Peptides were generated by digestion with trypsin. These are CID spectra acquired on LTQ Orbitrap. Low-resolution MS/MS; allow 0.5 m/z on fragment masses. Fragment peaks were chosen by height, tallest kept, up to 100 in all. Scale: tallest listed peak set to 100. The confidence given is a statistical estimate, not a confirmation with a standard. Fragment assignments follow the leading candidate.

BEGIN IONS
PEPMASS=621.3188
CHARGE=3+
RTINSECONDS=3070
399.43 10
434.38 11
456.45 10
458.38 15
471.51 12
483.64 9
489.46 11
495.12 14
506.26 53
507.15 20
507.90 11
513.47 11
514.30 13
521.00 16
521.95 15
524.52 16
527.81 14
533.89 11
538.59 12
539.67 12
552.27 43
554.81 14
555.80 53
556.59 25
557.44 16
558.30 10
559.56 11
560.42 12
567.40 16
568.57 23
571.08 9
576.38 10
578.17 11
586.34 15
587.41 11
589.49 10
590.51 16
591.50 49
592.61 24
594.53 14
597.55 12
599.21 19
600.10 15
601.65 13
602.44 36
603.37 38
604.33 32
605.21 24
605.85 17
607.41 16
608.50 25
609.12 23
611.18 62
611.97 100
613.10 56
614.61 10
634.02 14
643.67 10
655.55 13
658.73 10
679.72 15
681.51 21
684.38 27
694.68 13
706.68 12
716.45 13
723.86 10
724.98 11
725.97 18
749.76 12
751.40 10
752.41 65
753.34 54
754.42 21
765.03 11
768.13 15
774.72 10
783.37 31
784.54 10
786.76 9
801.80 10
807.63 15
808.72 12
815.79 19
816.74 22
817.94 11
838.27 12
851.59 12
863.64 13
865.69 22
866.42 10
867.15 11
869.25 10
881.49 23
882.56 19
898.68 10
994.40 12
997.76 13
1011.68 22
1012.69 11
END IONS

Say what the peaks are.
552.27 -> y6; 681.51 -> y7; 752.41 -> y8; 851.59 -> y9; 611.18 -> y12^2+; 768.13 -> y15^2+; 898.68 -> b8; 1011.68 -> b9; 506.26 -> b9^2+; 555.80 -> b10^2+; 591.50 -> b11^2+; 801.80 -> b15^2+; 865.69 -> b17^2+; 1012.69 -> b9 M+1

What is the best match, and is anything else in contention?
LTLEQGQQLVAEGHPGAN (99%)

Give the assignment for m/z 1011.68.
m/z: 1011.68 | Ion: b9 | Description: the first 9 residues (LTLEQGQQL), charge 1+

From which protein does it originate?
Spectrin beta chain (Sptbn2, Q68FG2), residues 699 to 716.